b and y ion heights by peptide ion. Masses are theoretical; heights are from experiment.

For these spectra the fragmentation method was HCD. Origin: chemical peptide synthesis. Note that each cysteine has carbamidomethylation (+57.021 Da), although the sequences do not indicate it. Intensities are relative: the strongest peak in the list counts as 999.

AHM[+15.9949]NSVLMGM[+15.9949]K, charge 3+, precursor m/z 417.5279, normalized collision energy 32
> 147.11[792] y1
> 209.10[603] b2
> 235.59[69] b4^2
> 279.11[637] b5^2
> 294.15[172] y2
> 328.64[34] b6^2
> 351.17[982] y3
> 356.14[310] b3
> 385.19[52] b7^2
> 470.18[517] b4
> 482.21[982] y4
> 557.21[827] b5
> 595.29[999] y5
> 656.28[172] b6
> 694.36[52] y6
> 769.37[52] b7

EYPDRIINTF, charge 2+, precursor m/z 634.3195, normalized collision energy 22
> 166.09[190] y1
> 267.13[310] y2
> 293.11[260] b2
> 381.18[150] y3
> 488.27[999] y8^2
> 501.26[30] b8^2
> 551.78[120] b9^2
> 569.80[40] y9^2
> 661.29[10] b5
> 763.45[20] y6
> 774.38[40] b6
> 878.47[20] y7
> 887.46[180] b7
> 975.53[639] y8
> 1001.51[110] b8
> 1102.55[40] b9

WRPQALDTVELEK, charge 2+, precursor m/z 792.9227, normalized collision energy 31
> 147.11[370] y1
> 276.16[300] y2
> 343.19[290] b2
> 376.71[20] b6^2
> 389.24[310] y3
> 434.23[30] b7^2
> 484.75[290] b8^2
> 518.28[160] y4
> 534.29[100] b9^2
> 568.30[40] b4
> 598.81[240] b10^2
> 617.35[30] y5
> 621.83[60] y11^2
> 639.34[60] b5
> 655.35[40] b11^2
> 699.88[20] y12^2
> 718.40[130] y6
> 719.87[30] b12^2
> 752.42[110] b6
> 833.43[50] y7
> 867.45[490] b7
> 946.51[30] y8
> 968.49[290] b8
> 1017.55[40] y9
> 1067.56[300] b9
> 1196.61[999] b10
> 1242.66[230] y11
> 1309.69[310] b11
> 1438.73[360] b12

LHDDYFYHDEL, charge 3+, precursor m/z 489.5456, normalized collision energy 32
> 132.10[400] y1
> 241.11[30] b4^2
> 251.15[999] b2
> 366.18[180] b3
> 412.18[40] y6^2
> 481.20[829] b4
> 513.23[210] y4
> 546.23[100] b8^2
> 603.75[440] b9^2
> 644.27[739] b5
> 668.27[230] b10^2
> 676.29[370] y5
> 791.34[130] b6
> 823.36[90] y6
> 954.40[130] b7

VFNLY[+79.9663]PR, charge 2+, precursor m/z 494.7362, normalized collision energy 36
> 175.12[330] y1
> 247.14[170] b2
> 272.17[440] y2
> 515.20[220] y3
> 628.29[509] y4
> 742.33[999] y5
> 889.40[350] y6

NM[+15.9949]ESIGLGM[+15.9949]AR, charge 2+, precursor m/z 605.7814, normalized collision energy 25
> 175.12[20] y1
> 246.16[40] y2
> 262.09[470] b2
> 391.13[240] b3
> 393.19[30] y3
> 450.21[370] y4
> 478.16[160] b4
> 548.76[90] y10^2
> 563.30[120] y5
> 591.24[40] b5
> 620.32[999] y6
> 648.27[30] b6
> 733.40[260] y7
> 761.35[40] b7
> 820.43[380] y8
> 949.48[450] y9

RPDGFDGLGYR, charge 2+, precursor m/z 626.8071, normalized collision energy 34
> 175.12[440] y1
> 254.16[270] b2
> 369.19[500] b3
> 395.20[20] y3
> 539.75[20] b10^2
> 548.76[90] y10^2
> 565.31[999] y5
> 573.28[30] b5
> 680.34[50] y6
> 688.30[519] b6
> 745.33[170] b7
> 827.40[20] y7
> 858.41[110] b8
> 884.43[689] y8
> 915.43[270] b9
> 999.45[220] y9
> 1078.50[100] b10
> 1096.51[320] y10

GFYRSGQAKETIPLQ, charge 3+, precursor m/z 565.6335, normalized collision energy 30
> 147.08[999] y1
> 205.10[20] b2
> 260.16[140] y2
> 357.21[210] y3
> 498.26[20] b9^2
> 524.26[50] b4
> 562.78[90] b10^2
> 611.29[190] b5
> 613.30[160] b11^2
> 669.84[320] b12^2
> 718.37[210] b13^2
> 774.91[190] b14^2
> 796.37[50] b7
> 867.41[120] b8
> 995.51[30] b9
> 1124.55[20] b10
> 1338.68[10] b12

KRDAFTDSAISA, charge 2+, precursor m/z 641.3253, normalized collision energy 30
> 177.09[629] y2
> 285.20[20] b2
> 290.17[90] y3
> 360.20[20] b6^2
> 400.23[20] b3
> 417.71[100] b7^2
> 448.24[20] y5
> 461.22[200] b8^2
> 471.27[30] b4
> 496.74[999] b9^2
> 553.29[460] b10^2
> 596.80[200] b11^2
> 618.34[100] b5
> 719.38[50] b6
> 834.41[210] b7
> 921.44[100] b8
> 992.48[819] b9
> 1105.56[250] b10

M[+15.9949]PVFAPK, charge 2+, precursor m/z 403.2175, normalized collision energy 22
> 147.11[110] y1
> 244.17[739] y2
> 245.10[170] b2
> 281.17[20] y5^2
> 315.20[390] y3
> 329.70[270] y6^2
> 344.16[150] b3
> 462.27[460] y4
> 491.23[60] b4
> 561.34[480] y5
> 562.27[240] b5
> 658.39[999] y6

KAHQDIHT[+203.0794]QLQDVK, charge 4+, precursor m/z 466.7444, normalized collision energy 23
> 147.11[300] y1
> 200.14[40] b2
> 246.18[999] y2
> 415.72[130] b7^2
> 467.24[769] y10^3
> 580.28[500] b5
> 700.36[200] y10^2
> 730.41[220] y6

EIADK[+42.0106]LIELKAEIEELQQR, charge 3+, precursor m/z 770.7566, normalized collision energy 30
> 175.12[70] y1
> 243.13[340] b2
> 303.18[100] y2
> 314.17[40] b3
> 413.24[30] b7^2
> 429.20[40] b4
> 431.24[210] y3
> 458.25[30] y7^2
> 544.32[230] y4
> 599.30[90] b5
> 622.34[280] y10^2
> 633.87[10] b11^2
> 673.36[330] y5
> 678.88[250] y11^2
> 698.39[20] b12^2
> 712.39[130] b6
> 743.40[360] y12^2
> 799.94[659] y13^2
> 802.41[539] y6
> 825.47[70] b7
> 856.48[579] y14^2
> 915.49[320] y7
> 941.54[270] y15^2
> 954.51[30] b8
> 999.05[410] y16^2
> 1034.57[999] y17^2
> 1044.53[250] y8
> 1067.60[10] b9
> 1091.11[10] y18^2
> 1115.57[460] y9
> 1243.66[120] y10
> 1266.73[20] b11
> 1356.75[60] y11
> 1395.77[40] b12
> 1485.79[60] y12
> 1598.87[10] y13